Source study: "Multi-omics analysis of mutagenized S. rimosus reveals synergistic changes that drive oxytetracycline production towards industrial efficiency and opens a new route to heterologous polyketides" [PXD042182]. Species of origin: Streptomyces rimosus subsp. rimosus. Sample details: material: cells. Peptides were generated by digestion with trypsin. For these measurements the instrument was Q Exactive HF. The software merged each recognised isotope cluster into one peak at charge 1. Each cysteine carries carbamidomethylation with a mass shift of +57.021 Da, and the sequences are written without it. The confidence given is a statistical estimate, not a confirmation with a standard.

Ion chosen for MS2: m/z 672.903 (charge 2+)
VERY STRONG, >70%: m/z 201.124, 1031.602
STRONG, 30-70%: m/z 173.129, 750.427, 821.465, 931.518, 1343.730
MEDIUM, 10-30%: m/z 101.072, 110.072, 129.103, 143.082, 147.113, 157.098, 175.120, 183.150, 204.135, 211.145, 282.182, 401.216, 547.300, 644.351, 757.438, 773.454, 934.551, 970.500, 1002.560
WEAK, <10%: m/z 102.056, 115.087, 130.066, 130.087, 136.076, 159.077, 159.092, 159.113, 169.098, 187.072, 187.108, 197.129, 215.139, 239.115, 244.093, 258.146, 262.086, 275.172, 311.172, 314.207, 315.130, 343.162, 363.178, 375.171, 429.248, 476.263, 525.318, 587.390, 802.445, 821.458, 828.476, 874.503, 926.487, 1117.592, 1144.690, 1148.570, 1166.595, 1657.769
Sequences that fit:
1. TVLPIAPQHIAGK, probability 0.99
Mods: none; Elemental formula: C62H105N17O16; Share of listed intensity explained: 61%; Bond coverage: 9 of 12; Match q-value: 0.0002; Protein: Oligopeptide-binding protein AppA (appA1, A0ABY3YTY8); Protein positions: 168-180; Taxon: Streptomyces rimosus; Residues the ladder does not order: T1-V2, P7-Q8, H9-I10
Interpreted peaks: 1031.602 (y10), 201.124 (b2), 750.427 (y7), 173.129 (a2), 821.465 (y8), 183.150 (internal LP-CO), 211.145 (internal LP), 282.182 (internal PIA), 129.103 (y1-H2O), 147.113 (y1), 644.351 (internal PIAPQH), 204.135 (y2), 101.072 (imm(Q)), 547.300 (internal PQHIA), 934.551 (y9), 110.072 (imm(H)), 1144.690 (y11), 525.318 (y5), 476.263 (internal PQHI), 275.172 (y3), 314.207 (b3), 130.087 (y1-NH3), 187.108 (y2-NH3), 169.098 (internal AP), 258.146 (y3-NH3), 363.178 (internal PQH)